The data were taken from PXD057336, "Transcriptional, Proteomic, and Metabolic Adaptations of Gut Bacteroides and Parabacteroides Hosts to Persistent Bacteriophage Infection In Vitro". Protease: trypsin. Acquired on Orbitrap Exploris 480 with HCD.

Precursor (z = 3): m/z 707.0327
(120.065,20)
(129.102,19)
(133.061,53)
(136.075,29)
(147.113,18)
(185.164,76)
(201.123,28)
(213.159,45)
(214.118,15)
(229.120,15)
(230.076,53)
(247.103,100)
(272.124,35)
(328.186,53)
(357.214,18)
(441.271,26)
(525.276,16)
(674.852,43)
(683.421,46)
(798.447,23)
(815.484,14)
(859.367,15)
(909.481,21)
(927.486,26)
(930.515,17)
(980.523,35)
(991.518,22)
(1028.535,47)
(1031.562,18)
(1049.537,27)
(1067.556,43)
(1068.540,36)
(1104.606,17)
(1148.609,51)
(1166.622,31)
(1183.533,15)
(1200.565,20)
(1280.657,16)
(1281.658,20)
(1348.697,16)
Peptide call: EVSDGVIAPGYTDEALEILK (prob. 90%)
Precursor mass error: +1.4 ppm; Bonds covered: 6 of 19; Order not shown by the fragments: E1-V2, S3-A8, P9-Y11, E14-L19
Ions assigned:
- y1-H2O, 129.102
- immonium Y, 136.075
- y1, 147.113
- a2, 201.123
- b2, 229.120
- y12²⁺, 674.852
- y7, 815.484
- y8, 930.515
- y9, 1031.562
- y12, 1348.697
Further peaks fit a co-eluting peptide: VLDLIAHM[+15.9949]ASVNN, charge 2, m/z 706.86; its peaks: y1 133.061, b2 213.159, y2 247.103, b3 328.186, b4 441.271, y8 859.367, b8 909.481, b9 980.523, b10 1067.556, b11 1166.622, y11 1200.565, b12 1280.657